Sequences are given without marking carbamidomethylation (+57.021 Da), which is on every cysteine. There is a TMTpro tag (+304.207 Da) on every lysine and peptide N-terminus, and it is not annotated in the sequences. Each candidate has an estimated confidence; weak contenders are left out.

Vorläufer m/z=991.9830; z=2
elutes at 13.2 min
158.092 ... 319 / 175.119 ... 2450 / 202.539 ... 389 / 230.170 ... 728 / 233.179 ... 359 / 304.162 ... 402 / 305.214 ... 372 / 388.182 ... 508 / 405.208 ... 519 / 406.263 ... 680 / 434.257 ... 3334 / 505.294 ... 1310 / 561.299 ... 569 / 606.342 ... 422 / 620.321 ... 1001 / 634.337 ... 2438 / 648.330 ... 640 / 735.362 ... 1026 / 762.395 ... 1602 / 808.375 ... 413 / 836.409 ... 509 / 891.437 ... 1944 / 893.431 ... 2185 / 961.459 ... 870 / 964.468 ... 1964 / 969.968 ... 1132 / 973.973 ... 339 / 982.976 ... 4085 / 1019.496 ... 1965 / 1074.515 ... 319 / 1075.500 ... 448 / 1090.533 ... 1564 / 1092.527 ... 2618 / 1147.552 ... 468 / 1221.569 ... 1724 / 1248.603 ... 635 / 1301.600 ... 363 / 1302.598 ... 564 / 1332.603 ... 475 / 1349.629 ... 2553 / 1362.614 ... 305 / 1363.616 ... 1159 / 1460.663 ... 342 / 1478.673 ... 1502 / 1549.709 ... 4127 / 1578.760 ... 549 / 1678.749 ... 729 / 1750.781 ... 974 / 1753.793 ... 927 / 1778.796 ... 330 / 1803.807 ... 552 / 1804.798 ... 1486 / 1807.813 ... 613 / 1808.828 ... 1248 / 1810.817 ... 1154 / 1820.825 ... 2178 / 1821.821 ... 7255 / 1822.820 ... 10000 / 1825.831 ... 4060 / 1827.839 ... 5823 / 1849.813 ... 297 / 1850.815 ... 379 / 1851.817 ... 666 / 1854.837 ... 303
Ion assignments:
158.09 → y1-17
175.12 → y1
304.16 → y2
305.21 → whole tag
388.18 → y3-17
405.21 → y3
406.26 → a1
434.26 → b1
505.29 → b2
561.30 → y5
606.34 → a3
634.34 → b3
648.33 → y6
735.36 → y7
762.40 → b4
836.41 → y8
891.44 → b5
893.43 → y9
964.47 → y10
982.98 → precursor-18^2+
1019.50 → b6
1074.52 → y11-18
1075.50 → y11-17
1090.53 → b7
1092.53 → y11
1147.55 → b8
1221.57 → y12
1248.60 → b9
1332.60 → y13-17
1349.63 → y13
1460.66 → y14-18
1478.67 → y14
1549.71 → y15
1578.76 → b13
ID: EAEQEQAGTSSGVTER
Match confidence: 0.99
Modifications: only the fixed ones
Precursor mass error: +0.1 ppm
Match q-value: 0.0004
Protein's organism: Mus musculus
Observed mass: 1981.951 Da
Order not shown by the fragments: G12-V13

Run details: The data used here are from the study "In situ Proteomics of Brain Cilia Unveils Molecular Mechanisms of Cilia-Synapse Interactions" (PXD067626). This sample is of Mus musculus origin. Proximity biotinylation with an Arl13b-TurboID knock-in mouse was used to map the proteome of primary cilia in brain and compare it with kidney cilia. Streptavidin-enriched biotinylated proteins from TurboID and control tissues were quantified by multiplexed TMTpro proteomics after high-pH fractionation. Sample conditions: extract: streptavidin-enriched biotinylated proteins; fraction: fraction 1. Proteolytic enzyme: trypsin. Fragmentation = HCD.